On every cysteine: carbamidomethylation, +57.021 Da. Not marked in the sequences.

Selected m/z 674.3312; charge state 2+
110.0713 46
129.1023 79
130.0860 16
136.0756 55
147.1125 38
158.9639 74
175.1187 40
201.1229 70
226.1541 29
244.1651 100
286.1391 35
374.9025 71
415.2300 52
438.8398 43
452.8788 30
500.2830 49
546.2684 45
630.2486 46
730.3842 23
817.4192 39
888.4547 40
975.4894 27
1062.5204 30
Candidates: {"GDLSSASAIMGNPK": "secure, 99%"}
Modifications: none
Molecular formula: C55H94N16O21S
Calculated mass: 1346.6500 Da
Error: -1.6 ppm
Bond coverage: 9 of 13
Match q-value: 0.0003
Precursor neutral mass: 1346.648 Da
Termini: one end was not made by the enzyme
Order not shown by the fragments: G1-L3, A8-I9, G11-N12
Peak labels: 147.11 is y1; 244.17 is y2; 415.23 is y4; 546.27 is y5; 730.38 is y7; 817.42 is y8; 888.45 is y9; 975.49 is y10; 1062.52 is y11; 286.14 is b3; 129.10 is y1-H2O; 130.09 is y1-NH3; 226.15 is y2-H2O; 201.12 is LS internal

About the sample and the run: The origin of the sample is Rattus norvegicus. Sample details: method: nanoLC-MS/MS, data-dependent acquisition, label-free. Digestion protease: trypsin.